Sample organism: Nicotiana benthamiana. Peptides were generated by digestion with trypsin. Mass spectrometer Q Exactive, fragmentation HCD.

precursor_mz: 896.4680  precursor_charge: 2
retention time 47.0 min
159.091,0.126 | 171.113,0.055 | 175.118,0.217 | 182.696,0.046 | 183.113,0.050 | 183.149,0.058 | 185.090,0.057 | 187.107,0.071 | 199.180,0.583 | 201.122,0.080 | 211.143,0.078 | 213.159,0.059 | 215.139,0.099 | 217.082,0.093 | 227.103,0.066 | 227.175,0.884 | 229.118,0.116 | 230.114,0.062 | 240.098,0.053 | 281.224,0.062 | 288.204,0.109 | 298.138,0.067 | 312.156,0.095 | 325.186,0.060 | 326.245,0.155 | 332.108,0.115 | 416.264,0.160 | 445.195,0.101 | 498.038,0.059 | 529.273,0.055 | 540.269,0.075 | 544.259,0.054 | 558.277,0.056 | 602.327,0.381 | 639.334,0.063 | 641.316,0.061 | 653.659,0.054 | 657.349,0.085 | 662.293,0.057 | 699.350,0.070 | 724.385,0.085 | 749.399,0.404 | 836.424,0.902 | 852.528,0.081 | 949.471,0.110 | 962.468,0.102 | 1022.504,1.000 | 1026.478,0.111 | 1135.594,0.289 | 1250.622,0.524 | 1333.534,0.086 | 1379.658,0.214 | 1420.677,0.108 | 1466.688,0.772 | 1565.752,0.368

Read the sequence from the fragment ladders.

The neutral mass is 1790.921 Da for the 2+ precursor at m/z 896.4680.

y ions: C-terminus first, starting mass water plus a proton (19.018):
y1 175.118: +156.100 = R
y2 288.204: +113.086 = L/I
y3 416.264: +128.060 = Q
y 602.327: +186.063 = perhaps W, or A + D, or E + G (order unknown)
y 749.399: +147.072 = F
y 836.424: +87.025 = S
y 1022.504: +186.080 = W
y 1135.594: +113.090 = L/I
y 1250.622: +115.028 = D
y 1379.658: +129.036 = E
y 1466.688: +87.030 = S
y 1565.752: +99.064 = V
Interval from the last y ion to the full peptide (MH+): 226.18 = tentatively L/I + L/I

The b series goes from the N-terminus, and its starting value is a proton (1.007):
b2 227.175: +226.168 = tentatively L/I + L/I
b3 326.245: +99.070 = V
b 657.349: +331.104 = a gap, not read here

Reading, N- to C-terminus: {226.168}VSEDLWSF{186.063}QLR (unresolved stretches are given as masses). L = Leu or Ile.

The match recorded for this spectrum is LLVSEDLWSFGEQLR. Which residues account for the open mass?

LL weighs 226.168, for the gap of 226.168.
GE weighs 186.064, for the gap of 186.063.
Total: 1790.920 Da calculated, 1790.921 Da from the precursor.

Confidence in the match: almost certain
Interpreted peaks: 159.09 = Imm-W, 175.12 = y1, 187.11 = int(VS), 199.18 = a2, 201.12 = int(DL-CO), 213.16 = int(LV), 217.08 = int(SE), 227.18 = b2, 229.12 = int(DL), 288.20 = y2, 326.25 = b3, 332.11 = int(SED), 416.26 = y3, 445.20 = int(SEDL), 602.33 = y5, 639.33 = b6-H2O, 657.35 = b6, 749.40 = y6, 836.42 = y7, 1022.50 = y8, 1135.59 = y9, 1250.62 = y10, 1379.66 = y11, 1466.69 = y12, 1565.75 = y13